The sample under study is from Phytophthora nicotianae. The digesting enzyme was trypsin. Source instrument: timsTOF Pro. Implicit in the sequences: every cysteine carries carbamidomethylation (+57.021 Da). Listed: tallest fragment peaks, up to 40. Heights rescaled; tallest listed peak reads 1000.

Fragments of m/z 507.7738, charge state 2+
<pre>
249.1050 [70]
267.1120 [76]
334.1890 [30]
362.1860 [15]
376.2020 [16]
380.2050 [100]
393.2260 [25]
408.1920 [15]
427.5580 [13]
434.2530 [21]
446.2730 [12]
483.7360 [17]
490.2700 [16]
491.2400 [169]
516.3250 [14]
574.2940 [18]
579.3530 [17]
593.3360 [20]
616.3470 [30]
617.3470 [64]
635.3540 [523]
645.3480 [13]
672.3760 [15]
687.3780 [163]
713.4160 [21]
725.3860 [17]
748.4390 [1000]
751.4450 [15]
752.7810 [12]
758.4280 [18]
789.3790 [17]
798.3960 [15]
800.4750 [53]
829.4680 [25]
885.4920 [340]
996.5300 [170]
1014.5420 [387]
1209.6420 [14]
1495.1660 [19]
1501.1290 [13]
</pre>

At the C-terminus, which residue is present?
R = arginine.

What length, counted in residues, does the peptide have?
8 residues long.

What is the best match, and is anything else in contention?
EHLELFAR
Match confidence: 95%
Could also be: nothing close

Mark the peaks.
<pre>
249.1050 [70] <?>
267.1120 [76] <b(2)>
334.1890 [30] <?>
362.1860 [15] <b(3)-H2O>
376.2020 [16] <y(3)-NH3>
380.2050 [100] <?>
393.2260 [25] <y(3)>
408.1920 [15] <?>
427.5580 [13] <?>
434.2530 [21] <?>
446.2730 [12] <?>
483.7360 [17] <?>
490.2700 [16] <?>
491.2400 [169] <?>
516.3250 [14] <?>
574.2940 [18] <?>
579.3530 [17] <?>
593.3360 [20] <?>
616.3470 [30] <?>
617.3470 [64] <y(5)-H2O>
635.3540 [523] <y(5)>
645.3480 [13] <?>
672.3760 [15] <?>
687.3780 [163] <?>
713.4160 [21] <?>
725.3860 [17] <?>
748.4390 [1000] <y(6)>
751.4450 [15] <?>
752.7810 [12] <?>
758.4280 [18] <?>
789.3790 [17] <?>
798.3960 [15] <?>
800.4750 [53] <?>
829.4680 [25] <?>
885.4920 [340] <y(7)>
996.5300 [170] <?>
1014.5420 [387] <precursor>
1209.6420 [14] <?>
1495.1660 [19] <?>
1501.1290 [13] <?>
</pre>